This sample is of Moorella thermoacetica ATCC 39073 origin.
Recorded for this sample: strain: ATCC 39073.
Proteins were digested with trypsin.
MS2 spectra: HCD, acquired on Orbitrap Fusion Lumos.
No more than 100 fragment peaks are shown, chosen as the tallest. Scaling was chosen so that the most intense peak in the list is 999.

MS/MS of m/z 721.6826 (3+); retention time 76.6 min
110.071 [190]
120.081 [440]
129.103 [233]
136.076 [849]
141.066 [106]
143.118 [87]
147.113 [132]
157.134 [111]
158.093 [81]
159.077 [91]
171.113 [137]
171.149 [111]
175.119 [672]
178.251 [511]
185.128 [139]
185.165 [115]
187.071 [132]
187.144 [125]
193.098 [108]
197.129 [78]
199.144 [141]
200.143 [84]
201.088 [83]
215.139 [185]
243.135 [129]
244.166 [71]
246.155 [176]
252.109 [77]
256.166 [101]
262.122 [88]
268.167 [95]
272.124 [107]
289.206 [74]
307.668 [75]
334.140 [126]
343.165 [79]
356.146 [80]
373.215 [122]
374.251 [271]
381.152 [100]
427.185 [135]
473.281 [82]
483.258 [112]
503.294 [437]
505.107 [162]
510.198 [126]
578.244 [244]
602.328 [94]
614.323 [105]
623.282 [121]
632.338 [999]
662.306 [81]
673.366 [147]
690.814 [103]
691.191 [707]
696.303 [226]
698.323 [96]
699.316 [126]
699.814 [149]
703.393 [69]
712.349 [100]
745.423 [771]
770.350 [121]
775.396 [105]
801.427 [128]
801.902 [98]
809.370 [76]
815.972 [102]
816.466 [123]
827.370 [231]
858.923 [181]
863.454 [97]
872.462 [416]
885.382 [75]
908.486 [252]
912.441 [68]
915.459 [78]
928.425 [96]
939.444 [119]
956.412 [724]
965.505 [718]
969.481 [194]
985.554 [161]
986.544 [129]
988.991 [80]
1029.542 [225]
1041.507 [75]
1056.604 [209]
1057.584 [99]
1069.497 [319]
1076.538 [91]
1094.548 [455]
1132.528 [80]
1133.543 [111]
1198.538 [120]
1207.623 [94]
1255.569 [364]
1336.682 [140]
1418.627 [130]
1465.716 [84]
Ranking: {"ADFINHEEIEGYLEEAKR": "99%"}
Modified residues: none; Backbone bonds with an ion: 15 of 17; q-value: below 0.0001; Measured neutral mass: 2162.026 Da
Annotation:
ion	m/z
Imm-H	110.071
Imm-F	120.081
Imm-Y	136.076
y1-NH3	158.093
a2	159.077
y1	175.119
b2	187.071
int EA	201.088
int EI-CO	215.139
int EI	243.135
int NH	252.109
y5-H2O 2+	307.668
b3	334.140
y6 2+	373.215
y3	374.251
int NHE	381.152
y8 2+	483.258
y4	503.294
int NHEE	510.198
y5-H2O	614.323
y5	632.338
b6	698.323
y6	745.423
y13 2+	801.902
b7	827.370
y14 2+	858.923
y7	908.486
y15 2+	915.459
b8	956.412
y8	965.505
y16 2+	988.991
a9	1041.507
b9	1069.497
y9-H2O	1076.538
y9	1094.548
b10	1198.538
y10	1207.623
b11	1255.569
y11	1336.682
b12	1418.627
y12	1465.716